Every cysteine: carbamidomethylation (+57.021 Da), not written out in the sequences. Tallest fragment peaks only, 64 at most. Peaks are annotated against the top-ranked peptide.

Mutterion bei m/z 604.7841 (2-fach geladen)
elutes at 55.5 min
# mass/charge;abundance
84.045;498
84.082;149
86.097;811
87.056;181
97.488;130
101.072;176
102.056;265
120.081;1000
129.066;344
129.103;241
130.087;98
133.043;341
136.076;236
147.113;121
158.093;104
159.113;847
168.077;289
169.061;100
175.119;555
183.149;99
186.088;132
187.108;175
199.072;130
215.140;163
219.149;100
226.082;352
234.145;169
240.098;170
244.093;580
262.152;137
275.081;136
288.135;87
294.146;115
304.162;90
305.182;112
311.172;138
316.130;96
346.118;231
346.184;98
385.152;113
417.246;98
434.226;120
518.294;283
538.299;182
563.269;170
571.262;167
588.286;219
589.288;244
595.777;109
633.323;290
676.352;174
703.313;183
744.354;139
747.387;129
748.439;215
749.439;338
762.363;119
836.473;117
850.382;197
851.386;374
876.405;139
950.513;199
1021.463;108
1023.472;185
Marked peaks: no assignments
Proposed sequence: unassigned

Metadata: The sample was digested using trypsin. MS/MS on Q Exactive, fragmentation by HCD.